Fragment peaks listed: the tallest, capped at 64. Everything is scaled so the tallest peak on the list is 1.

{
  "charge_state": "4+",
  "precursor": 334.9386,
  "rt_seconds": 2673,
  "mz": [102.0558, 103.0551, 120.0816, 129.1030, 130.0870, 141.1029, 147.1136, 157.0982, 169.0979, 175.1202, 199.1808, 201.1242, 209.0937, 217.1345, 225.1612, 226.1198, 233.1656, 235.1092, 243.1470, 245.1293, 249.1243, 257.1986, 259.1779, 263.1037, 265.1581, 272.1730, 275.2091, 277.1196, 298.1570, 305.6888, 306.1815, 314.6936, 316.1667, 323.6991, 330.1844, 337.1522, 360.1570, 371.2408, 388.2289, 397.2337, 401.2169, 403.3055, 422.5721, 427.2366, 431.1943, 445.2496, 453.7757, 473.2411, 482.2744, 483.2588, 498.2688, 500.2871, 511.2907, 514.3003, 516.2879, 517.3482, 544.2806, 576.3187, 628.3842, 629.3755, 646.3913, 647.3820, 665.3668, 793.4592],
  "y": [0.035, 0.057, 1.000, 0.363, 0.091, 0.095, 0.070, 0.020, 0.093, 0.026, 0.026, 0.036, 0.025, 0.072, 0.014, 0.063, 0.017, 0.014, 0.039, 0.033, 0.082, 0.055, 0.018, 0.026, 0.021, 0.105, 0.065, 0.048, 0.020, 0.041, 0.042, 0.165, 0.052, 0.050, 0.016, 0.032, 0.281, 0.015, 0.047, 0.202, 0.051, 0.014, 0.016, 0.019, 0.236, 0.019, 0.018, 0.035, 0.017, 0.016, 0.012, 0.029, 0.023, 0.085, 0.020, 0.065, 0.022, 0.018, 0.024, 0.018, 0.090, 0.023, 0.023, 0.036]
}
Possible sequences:
- APFDLFENKKK	confident
Precursor mass error: +4.9 ppm; Matched intensity: 82%; Cleavages seen: 10 of 10; Neutral mass: 1335.725 Da; Order not shown by the fragments: none
Marked peaks: 102.0558 is imm E; 120.0816 is imm F; 129.1030 is y1-H2O+; 130.0870 is y1-NH3+; 141.1029 is a2+; 147.1136 is y1+; 169.0979 is b2+; 217.1345 is int PF-CO; 235.1092 is int FD-CO; 243.1470 is int NK; 245.1293 is int PF; 249.1243 is int FE-CO; 257.1986 is y2-H2O+; 259.1779 is y4++; 263.1037 is int FD; 265.1581 is y6+++; 275.2091 is y2+; 277.1196 is int FE; 298.1570 is b3-H2O+; 314.6936 is y5-H2O++; 316.1667 is b3+; 323.6991 is y5++; 360.1570 is int PFD; 371.2408 is int NKK; 388.2289 is y6-H2O++; 397.2337 is y6++; 403.3055 is y3+; 422.5721 is y10+++; 431.1943 is b4+; 453.7757 is y7++; 473.2411 is int PFDL; 500.2871 is int ENKK; 511.2907 is y8++; 516.2879 is a5+; 517.3482 is y4+; 544.2806 is b5+; 628.3842 is y5-H2O+; 646.3913 is y5+; 793.4592 is y6+

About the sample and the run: Species of origin: Homo sapiens. Sample conditions: extract: whole proteome; method: triplex SILAC (light/medium/heavy), basic reversed-phase fractionation, Q Exactive; silac mix: light DMSO, medium lenalidomide 1 uM, heavy lenalidomide 10 uM; fraction: 14. The proteins were cleaved with trypsin. Fragmentation: HCD.